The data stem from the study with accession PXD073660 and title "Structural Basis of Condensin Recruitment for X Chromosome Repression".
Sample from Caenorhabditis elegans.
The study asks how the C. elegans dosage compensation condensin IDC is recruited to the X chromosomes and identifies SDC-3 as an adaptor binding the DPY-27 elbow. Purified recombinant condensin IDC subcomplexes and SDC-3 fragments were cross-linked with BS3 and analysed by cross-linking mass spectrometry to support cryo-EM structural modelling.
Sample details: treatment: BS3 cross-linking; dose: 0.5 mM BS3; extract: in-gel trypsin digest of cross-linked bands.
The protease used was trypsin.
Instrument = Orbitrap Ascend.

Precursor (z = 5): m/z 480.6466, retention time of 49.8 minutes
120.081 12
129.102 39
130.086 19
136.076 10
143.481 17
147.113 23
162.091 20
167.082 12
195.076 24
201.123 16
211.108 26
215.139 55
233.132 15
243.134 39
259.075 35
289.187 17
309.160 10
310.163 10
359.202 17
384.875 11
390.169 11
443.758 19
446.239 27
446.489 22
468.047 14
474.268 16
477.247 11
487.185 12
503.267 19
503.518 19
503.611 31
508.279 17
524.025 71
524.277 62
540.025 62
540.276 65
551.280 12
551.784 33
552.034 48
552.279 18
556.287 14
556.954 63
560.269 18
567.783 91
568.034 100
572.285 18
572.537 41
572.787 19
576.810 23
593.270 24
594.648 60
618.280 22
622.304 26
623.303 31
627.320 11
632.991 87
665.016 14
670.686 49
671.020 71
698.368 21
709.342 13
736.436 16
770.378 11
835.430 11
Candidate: IEM(+15.99)LDLC(+57.02)LKDHEVNIRDAAK
Chance of being right: 0.99
PTMs: oxidation on M3 and carbamidomethylation on C7; Chemical formula: C101H171N29O34S2; Calculated mass: 2398.1985 Da; Share of listed intensity explained: 37%; Protein match: Condensin complex subunit capg-1 (capg-1, G5EFJ4); Protein's organism: Caenorhabditis elegans; Order taken from the database: I1-E2, K9-D10, V13-D17
Annotated peaks: 147.113 = y1 | 289.187 = y3 | 443.758 = y8²⁺ | 508.279 = y9²⁺ | 576.810 = y10²⁺ | 384.875 = y10³⁺ | 698.368 = y12²⁺ | 503.611 = y13³⁺ | 556.954 = y14³⁺ | 594.648 = y15³⁺ | 632.991 = y16³⁺ | 670.686 = y17³⁺ | 243.134 = b2 | 390.169 = b3 | 618.280 = b5 | 129.102 = y1-H2O | 130.086 = y1-NH3 | 201.123 = y2-NH3 | 215.139 = a2 | 671.020 = y17³⁺ iso1